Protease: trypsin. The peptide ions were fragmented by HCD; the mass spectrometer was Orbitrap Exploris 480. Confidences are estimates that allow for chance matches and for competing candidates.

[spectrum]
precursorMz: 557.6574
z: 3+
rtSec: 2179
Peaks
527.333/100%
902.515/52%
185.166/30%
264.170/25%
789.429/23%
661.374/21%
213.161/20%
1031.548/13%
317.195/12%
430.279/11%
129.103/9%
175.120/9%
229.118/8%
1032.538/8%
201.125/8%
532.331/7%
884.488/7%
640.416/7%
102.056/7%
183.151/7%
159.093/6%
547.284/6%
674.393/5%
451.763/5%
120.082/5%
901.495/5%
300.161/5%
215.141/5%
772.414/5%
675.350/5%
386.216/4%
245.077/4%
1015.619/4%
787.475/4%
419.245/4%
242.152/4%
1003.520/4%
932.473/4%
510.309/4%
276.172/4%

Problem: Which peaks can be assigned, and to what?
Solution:
175.12: y1 +R
317.20: y3 +AA
430.28: y4 +L
527.33: y5 +P
264.17: y5²⁺
640.42: y6 +L
884.49: y8 +DE
276.17: b2 +FK
674.39: b6
787.48: b7 +L
1031.55: b9 +DE
510.31: y5-NH3
185.17: int(VL-CO)
201.13: int(LD-CO)
213.16: int(VL)
229.12: int(LD)
245.08: int(DE)
102.06: imm E
120.08: imm F

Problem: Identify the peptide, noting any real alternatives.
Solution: FKVLGELDELPLAAR (99%)

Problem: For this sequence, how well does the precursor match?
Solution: m/z (calc) = 557.6540; error = +6.0 ppm.

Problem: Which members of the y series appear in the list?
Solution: y1, y3, y4, y5, y6 and y8.

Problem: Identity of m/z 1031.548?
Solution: What appears at m/z 1031.548 is b9, namely the first 9 residues (FKVLGELDE), charge 1+.